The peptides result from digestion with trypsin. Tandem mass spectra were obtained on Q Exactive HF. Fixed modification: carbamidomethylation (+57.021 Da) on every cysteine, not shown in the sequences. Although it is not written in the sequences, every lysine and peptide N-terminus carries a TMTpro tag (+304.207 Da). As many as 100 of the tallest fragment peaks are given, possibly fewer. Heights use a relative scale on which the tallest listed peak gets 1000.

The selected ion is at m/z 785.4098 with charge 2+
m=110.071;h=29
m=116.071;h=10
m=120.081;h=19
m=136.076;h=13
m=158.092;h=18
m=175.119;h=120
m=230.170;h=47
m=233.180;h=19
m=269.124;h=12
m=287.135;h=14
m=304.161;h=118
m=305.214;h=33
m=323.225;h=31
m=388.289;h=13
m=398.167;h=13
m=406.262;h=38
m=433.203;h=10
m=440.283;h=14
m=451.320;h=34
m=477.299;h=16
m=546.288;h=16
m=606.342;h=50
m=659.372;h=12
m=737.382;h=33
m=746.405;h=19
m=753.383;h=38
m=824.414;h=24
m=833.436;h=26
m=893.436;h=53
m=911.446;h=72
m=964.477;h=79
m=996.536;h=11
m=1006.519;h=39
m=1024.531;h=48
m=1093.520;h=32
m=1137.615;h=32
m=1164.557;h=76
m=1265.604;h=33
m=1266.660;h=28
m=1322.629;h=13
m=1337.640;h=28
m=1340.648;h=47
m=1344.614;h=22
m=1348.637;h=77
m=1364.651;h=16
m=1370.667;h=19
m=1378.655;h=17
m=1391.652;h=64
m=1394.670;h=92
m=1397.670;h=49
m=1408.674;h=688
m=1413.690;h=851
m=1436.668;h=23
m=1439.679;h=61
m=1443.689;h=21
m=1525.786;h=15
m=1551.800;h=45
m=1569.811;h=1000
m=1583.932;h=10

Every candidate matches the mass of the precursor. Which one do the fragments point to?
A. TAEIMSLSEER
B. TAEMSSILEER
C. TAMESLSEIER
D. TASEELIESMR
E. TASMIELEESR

TAEMSSILEER, candidate B. Matched b and y ions stand at 11 for A, 19 for B, 13 for C, 5 for D and 5 for E.

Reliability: 0.99
Assignments:
158.092  y1-NH3
175.119  y1
287.135  y2-NH3
304.161  y2
305.214  intact tag
406.262  b1
433.203  y3
477.299  b2
546.288  y4
606.342  b3
659.372  y5
737.382  b4
746.405  y6
824.414  b5
833.436  y7
893.436  b6-H2O
911.446  b6
964.477  y8
996.536  a7
1006.519  b7-H2O
1024.531  b7
1093.520  y9
1137.615  b8
1164.557  y10
1266.660  b9
1569.811  p